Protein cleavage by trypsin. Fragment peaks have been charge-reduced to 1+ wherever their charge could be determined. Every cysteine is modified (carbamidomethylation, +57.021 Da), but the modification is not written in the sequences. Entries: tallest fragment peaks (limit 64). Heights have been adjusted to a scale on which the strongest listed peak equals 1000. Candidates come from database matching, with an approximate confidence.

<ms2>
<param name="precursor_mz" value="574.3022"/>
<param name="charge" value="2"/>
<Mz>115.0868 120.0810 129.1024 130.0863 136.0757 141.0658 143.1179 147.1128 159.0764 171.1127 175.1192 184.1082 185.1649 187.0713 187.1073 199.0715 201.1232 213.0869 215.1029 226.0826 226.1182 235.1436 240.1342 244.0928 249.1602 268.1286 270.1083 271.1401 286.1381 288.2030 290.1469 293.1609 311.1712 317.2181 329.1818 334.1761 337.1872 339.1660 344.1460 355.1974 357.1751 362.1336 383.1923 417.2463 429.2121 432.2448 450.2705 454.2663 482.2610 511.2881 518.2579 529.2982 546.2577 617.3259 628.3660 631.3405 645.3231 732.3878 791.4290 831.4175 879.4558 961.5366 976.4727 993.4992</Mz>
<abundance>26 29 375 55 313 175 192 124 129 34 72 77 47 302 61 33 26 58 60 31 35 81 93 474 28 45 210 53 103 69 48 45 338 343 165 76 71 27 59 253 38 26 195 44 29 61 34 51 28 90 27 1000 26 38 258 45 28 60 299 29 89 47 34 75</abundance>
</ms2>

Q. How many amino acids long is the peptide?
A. Its length is 11 residues.

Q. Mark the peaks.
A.
m/z 129.1024: y1-H2O
m/z 130.0863: y1-NH3
m/z 136.0757: Y immonium
m/z 143.1179: int. GL-CO
m/z 147.1128: y1
m/z 159.0764: a2
m/z 171.1127: int. GL
m/z 187.0713: b2
m/z 213.0869: int. PD
m/z 226.0826: b3-H2O
m/z 244.0928: b3
m/z 270.1083: int. PDG
m/z 286.1381: int. DGL
m/z 317.2181: y3
m/z 329.1818: a4
m/z 334.1761: int. GLY
m/z 339.1660: b4-H2O
m/z 357.1751: b4
m/z 383.1923: int. PDGI
m/z 432.2448: y4
m/z 511.2881: y5-H2O
m/z 529.2982: y5
m/z 628.3660: y6
m/z 791.4290: y7
m/z 961.5366: y9

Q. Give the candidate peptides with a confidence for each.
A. ADGLYVPDGIK
Confidence: 99%